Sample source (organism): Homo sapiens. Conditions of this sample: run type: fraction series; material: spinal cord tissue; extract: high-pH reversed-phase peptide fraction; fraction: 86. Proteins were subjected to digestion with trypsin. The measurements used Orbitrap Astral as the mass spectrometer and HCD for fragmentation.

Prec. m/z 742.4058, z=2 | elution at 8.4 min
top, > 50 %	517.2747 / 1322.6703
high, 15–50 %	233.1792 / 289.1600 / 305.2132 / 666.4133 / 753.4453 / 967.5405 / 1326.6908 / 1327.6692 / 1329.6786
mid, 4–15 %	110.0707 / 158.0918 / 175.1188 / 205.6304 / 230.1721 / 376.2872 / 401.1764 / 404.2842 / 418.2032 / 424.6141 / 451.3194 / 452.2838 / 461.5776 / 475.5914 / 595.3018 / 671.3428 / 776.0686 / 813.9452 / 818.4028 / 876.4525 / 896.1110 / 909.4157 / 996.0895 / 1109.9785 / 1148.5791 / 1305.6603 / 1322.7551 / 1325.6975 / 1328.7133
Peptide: [+304.2071]-FTLSVDVEGGR
Estimated confidence: very high
Formula: C59[13C]7H107N15[15N]2O21
Precursor mass error: -2.2 ppm
Share of listed intensity explained: 39%
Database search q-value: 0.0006
Protein: Phosphatidylinositol 3,4,5-trisphosphate 5-phosphatase 2 (INPPL1, O15357)
Position in protein: 332-342
Labelled peaks: y1-NH3 = 158.0918, y1 = 175.1188, y3 = 289.1600, tag ion = 305.2132, y4-NH3 = 401.1764, y4 = 418.2032, b1 = 452.2838, y5 = 517.2747, b3 = 666.4133, b4 = 753.4453, y8 = 818.4028, b6 = 967.5405